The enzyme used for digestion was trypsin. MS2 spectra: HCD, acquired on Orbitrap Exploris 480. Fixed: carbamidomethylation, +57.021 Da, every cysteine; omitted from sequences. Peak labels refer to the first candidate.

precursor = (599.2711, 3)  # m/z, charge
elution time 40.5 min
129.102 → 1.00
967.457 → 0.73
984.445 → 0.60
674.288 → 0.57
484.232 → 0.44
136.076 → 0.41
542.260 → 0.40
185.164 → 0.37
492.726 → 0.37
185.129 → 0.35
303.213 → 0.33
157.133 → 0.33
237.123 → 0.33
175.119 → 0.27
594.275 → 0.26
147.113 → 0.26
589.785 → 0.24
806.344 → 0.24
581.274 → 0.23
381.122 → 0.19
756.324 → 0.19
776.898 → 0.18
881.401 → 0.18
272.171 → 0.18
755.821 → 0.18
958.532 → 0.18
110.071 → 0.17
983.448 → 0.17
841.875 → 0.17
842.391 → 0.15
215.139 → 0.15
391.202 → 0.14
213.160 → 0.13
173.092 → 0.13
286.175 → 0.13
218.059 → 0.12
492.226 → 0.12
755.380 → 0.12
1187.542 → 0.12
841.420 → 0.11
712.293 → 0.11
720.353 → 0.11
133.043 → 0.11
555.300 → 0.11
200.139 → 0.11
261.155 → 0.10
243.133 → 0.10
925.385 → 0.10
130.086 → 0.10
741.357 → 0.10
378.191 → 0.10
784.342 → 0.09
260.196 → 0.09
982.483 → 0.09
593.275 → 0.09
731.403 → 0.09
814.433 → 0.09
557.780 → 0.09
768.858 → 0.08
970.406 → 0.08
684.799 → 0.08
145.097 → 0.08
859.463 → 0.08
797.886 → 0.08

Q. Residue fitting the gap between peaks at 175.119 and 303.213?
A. Gap 128.094: lysine (K), residue mass 128.095.

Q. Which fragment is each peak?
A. y1 +R = 175.119; y2 +K = 303.213; y4 +HD = 555.300; y6 +AE = 755.380; y6++ = 378.191; y8 +PD = 967.457; y8++ = 484.232; y10 +GY = 1187.542; y10++ = 594.275; y11++ +C = 674.288; y12++ +Y = 755.821; y13++ +T = 806.344; b2 +LA = 185.129; b3 +T = 286.175; a2 = 157.133; p-H2O+++ = 593.275; internal-YCG = 381.122; imm. H = 110.071; imm. C(cam) = 133.043; imm. Y = 136.076; y12++ isotope = 756.324

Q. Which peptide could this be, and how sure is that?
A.
1. LATYCGYPDAEHDKR 0.99

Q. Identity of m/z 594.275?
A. The ion y10++ accounts for m/z 594.275: the last 10 residues (GYPDAEHDKR), charge 2+.

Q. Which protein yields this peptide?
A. Alpha-ribazole phosphatase (pspA, A0A6N2UF75, Bacteroides intestinalis), residues 65 to 79; it is shared, with other genes numbering 1.

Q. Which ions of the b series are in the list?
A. b2 and b3.